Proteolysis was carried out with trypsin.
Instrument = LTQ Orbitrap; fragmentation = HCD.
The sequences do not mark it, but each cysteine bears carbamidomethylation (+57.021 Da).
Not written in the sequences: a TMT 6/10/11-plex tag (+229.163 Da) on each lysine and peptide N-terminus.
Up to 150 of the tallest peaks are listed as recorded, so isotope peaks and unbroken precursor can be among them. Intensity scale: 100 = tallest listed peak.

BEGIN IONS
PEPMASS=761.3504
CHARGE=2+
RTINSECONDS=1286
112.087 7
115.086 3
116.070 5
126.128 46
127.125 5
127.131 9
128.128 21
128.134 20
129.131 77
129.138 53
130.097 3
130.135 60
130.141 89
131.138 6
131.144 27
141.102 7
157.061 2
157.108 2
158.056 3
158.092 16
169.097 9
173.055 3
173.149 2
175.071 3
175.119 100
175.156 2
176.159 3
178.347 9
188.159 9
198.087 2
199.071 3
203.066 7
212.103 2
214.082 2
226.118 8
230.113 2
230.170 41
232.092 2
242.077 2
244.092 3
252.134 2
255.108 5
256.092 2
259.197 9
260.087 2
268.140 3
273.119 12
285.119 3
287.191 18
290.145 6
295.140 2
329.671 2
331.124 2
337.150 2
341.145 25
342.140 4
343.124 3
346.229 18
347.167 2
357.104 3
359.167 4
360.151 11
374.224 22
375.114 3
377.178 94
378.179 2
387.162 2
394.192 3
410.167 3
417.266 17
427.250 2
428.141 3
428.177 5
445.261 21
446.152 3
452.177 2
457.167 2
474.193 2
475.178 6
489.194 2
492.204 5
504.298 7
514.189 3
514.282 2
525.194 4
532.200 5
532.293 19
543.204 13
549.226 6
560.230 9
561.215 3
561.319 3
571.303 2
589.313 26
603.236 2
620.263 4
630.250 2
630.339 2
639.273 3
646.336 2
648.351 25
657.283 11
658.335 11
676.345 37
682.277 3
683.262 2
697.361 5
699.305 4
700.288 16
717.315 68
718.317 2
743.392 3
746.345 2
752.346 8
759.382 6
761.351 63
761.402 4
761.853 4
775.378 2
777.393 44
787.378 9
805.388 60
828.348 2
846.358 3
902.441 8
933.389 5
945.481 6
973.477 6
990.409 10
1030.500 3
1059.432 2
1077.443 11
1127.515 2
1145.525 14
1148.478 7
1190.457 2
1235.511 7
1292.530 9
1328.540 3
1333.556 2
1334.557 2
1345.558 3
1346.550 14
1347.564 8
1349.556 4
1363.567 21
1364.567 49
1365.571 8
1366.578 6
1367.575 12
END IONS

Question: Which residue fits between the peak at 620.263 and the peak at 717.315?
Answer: With a residue mass of 97.053, proline (P) matches the gap of 97.052.

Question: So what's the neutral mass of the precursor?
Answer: 1520.686 Da, where the mass equals 2 times (m/z − 1.00728).

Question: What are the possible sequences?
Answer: {"GSASGSEPAGDSDR": "confident, 99%"}

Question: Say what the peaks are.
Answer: 175.119 -> y1+ +R; 290.145 -> y2+ +D; 377.178 -> y3+ +S; 492.204 -> y4+ +D; 549.226 -> y5+ +G; 620.263 -> y6+ +A; 717.315 -> y7+ +P; 846.358 -> y8+ +E; 933.389 -> y9+ +S; 990.409 -> y10+ +G; 1077.443 -> y11+ +S; 1148.478 -> y12+ +A; 1235.511 -> y13+ +S; 287.191 -> b1+ +G; 374.224 -> b2+ +S; 445.261 -> b3+ +A; 532.293 -> b4+ +S; 589.313 -> b5+ +G; 676.345 -> b6+ +S; 805.388 -> b7+ +E; 902.441 -> b8+ +P; 973.477 -> b9+ +A; 1030.500 -> b10+ +G; 1145.525 -> b11+ +D; 157.108 -> y1-H2O+; 158.092 -> y1-NH3+; 273.119 -> y2-NH3+; 359.167 -> y3-H2O+; 360.151 -> y3-NH3+; 474.193 -> y4-H2O+; 475.178 -> y4-NH3+; 532.200 -> y5-NH3+; 603.236 -> y6-NH3+; 699.305 -> y7-H2O+; 700.288 -> y7-NH3+; 828.348 -> y8-H2O+; 1059.432 -> y11-H2O+; 427.250 -> b3-H2O+; 514.282 -> b4-H2O+; 571.303 -> b5-H2O+; 658.335 -> b6-H2O+; 787.378 -> b7-H2O+; 1127.515 -> b11-H2O+; 259.197 -> a1+; 346.229 -> a2+; 417.266 -> a3+; 504.298 -> a4+; 561.319 -> a5+; 648.351 -> a6+; 777.393 -> a7+; 945.481 -> a9+; 752.346 -> prec-H2O++; 761.351 -> prec++; 141.102 -> internal-PA-CO; 169.097 -> internal-PA; 173.055 -> internal-GD; 175.071 -> internal-DS-CO; 203.066 -> internal-DS; 214.082 -> internal-SGS-H2O; 226.118 -> internal-PAG; 232.092 -> internal-SGS; 242.077 -> internal-GDS-H2O; 244.092 -> internal-AGD; 260.087 -> internal-GDS; 331.124 -> internal-AGDS; 341.145 -> internal-PAGD; 375.114 -> internal-GDSD; 428.177 -> internal-PAGDS; 543.204 -> internal-PAGDSD; 112.087 -> Imm-R-NH3; 230.170 -> tag ion; 126.128 -> reporter; 127.125 -> reporter; 127.131 -> reporter; 128.128 -> reporter; 128.134 -> reporter; 129.131 -> reporter; 129.138 -> reporter; 130.135 -> reporter; 130.141 -> reporter; 131.138 -> reporter; 131.144 -> reporter; 378.179 -> y3+ M+1; 718.317 -> y7+ M+1; 761.853 -> prec++ M+1

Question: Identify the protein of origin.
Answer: Biotin--protein ligase (HLCS, P50747, Homo sapiens), residues 78 to 91.

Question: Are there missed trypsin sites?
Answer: No site was missed.